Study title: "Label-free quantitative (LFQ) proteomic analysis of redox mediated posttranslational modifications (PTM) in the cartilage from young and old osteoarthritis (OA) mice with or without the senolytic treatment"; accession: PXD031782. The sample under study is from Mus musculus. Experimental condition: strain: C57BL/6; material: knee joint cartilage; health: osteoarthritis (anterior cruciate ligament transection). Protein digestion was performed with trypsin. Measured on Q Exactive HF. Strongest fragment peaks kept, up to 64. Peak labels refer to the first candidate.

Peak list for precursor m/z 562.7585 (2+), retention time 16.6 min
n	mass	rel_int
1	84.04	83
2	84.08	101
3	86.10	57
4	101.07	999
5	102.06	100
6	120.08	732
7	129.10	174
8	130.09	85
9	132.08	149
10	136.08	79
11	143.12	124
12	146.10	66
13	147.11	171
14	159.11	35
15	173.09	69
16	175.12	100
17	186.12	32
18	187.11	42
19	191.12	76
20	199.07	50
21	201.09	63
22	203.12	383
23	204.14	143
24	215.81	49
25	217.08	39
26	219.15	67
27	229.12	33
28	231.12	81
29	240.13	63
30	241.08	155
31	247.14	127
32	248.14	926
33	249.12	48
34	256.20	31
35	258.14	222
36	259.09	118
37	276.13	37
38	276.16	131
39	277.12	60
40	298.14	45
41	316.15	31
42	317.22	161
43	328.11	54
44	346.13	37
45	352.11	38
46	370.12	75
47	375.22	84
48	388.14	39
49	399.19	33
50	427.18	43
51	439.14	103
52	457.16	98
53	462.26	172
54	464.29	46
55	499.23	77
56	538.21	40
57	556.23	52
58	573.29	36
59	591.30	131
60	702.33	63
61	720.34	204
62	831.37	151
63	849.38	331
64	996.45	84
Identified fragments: 101.07 = a1, 248.14 = a2, 120.08 = F immonium, 849.38 = y7, 258.14 = y2-H2O, 720.34 = y6, 129.10 = y1-H2O, 462.26 = y4, 147.11 = y1, 241.08 = internal EE-H2O, 831.37 = y7-H2O, 591.30 = y5, 259.09 = internal EE, 84.08 = K-NH3 immonium, 102.06 = E immonium, 130.09 = y1-NH3, 375.22 = y3, 996.45 = y8, 84.04 = E-H2O immonium, 370.12 = internal EEE-H2O, 702.33 = y6-H2O, 328.11 = internal EES-H2O, 199.07 = internal ES-H2O, 298.14 = internal ESV-H2O, 187.11 = internal SV, 217.08 = internal ES, 388.14 = internal EEE, 346.13 = internal EES, 573.29 = y5-H2O, 159.11 = internal SV-CO, 229.12 = internal VE, 316.15 = internal ESV
Peptide candidates: {"[+57.0215]-AFEEESVEK": "90%"}
Mods: carbamidomethylation on the N-terminus; Precursor mass error: -0.8 ppm; Share of listed intensity explained: 67%; Backbone bonds with an ion: 7 of 8; From protein: Chitinase-like protein 3 (Chil3, O35744); Protein's organism: Mus musculus; Neutral mass: 1123.502 Da; Residues the ladder does not order: V7-E8